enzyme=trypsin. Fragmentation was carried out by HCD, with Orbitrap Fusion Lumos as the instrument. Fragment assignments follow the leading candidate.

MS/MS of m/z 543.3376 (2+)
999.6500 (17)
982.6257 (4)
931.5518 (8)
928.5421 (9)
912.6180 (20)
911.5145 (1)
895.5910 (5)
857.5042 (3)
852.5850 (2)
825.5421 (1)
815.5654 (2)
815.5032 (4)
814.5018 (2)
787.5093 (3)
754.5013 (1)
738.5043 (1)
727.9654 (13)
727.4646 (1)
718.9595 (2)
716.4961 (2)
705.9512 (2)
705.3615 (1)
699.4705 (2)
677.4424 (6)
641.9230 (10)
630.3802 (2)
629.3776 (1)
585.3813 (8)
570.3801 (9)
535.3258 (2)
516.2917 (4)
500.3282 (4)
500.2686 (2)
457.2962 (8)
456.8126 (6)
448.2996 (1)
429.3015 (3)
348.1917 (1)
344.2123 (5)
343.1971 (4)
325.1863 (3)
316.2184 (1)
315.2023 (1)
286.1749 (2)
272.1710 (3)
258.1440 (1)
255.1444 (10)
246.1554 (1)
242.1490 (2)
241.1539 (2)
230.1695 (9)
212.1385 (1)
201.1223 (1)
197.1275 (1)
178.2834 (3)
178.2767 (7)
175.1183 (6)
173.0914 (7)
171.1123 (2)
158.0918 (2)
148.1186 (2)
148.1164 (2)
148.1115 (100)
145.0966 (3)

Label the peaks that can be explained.
mz,ion
175.1183,y1+
272.1710,y2+
516.2917,y4+
629.3776,y5+
344.2123,b1+
457.2962,b2+
570.3801,b3+
814.5018,b5+
158.0918,y1-NH3+
255.1444,y2-NH3+
316.2184,a1+
429.3015,a2+
230.1695,tag ion

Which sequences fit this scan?
[+229.1629]-NIIPFPR
Est. probability: 95%

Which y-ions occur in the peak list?
y1, y2, y4 and y5.

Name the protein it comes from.
Clusterin (CLU, P25473, Canis lupus), residues 227 to 233 (other genes whose proteins hold it: 1).